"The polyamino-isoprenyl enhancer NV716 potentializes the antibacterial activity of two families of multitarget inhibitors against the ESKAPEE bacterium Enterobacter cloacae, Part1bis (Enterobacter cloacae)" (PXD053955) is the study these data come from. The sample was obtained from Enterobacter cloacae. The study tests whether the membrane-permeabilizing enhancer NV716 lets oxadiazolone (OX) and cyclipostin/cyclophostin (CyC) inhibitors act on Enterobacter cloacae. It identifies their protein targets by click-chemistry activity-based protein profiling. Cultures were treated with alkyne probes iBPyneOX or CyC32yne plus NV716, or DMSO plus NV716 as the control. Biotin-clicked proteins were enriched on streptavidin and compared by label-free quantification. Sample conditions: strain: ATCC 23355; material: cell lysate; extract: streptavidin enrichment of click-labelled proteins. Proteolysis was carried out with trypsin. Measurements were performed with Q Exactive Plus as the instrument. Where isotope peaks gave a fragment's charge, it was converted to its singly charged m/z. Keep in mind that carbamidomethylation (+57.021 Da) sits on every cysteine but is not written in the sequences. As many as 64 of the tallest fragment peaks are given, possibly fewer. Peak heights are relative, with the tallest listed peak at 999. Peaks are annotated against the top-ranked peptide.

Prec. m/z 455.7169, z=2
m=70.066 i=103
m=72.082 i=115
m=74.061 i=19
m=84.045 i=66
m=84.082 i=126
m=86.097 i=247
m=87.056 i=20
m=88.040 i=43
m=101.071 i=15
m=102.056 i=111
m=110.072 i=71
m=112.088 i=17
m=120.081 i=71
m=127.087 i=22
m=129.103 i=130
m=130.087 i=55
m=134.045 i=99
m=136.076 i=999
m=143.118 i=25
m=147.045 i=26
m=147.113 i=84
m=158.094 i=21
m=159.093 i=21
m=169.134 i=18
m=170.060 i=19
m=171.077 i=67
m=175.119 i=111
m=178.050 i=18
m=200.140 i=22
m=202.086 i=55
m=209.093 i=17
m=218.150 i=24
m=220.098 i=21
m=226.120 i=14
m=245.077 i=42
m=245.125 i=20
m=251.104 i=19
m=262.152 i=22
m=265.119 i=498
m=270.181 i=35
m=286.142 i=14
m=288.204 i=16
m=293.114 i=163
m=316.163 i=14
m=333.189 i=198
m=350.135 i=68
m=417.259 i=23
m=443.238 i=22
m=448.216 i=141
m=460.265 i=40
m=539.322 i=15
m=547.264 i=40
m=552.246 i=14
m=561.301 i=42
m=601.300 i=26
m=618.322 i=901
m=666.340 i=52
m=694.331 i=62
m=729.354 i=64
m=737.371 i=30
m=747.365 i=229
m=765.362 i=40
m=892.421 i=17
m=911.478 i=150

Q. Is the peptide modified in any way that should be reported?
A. None to report.

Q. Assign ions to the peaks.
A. 84.045 (imm(E-H2O)) | 86.097 (imm(L/I)) | 88.040 (imm(D)) | 102.056 (imm(E)) | 112.088 (imm(R-NH3)) | 136.076 (imm(Y)) | 158.094 (y1-NH3) | 175.119 (y1) | 245.125 (y2-NH3) | 262.152 (y2) | 265.119 (a2) | 286.142 (int. GLD) | 293.114 (b2) | 316.163 (y3-NH3) | 333.189 (y3) | 350.135 (b3) | 448.216 (y4) | 561.301 (y5) | 601.300 (y6-NH3) | 618.322 (y6) | 729.354 (y7-H2O) | 747.365 (y7)

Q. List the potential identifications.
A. {"YEGLDASR": "secure"}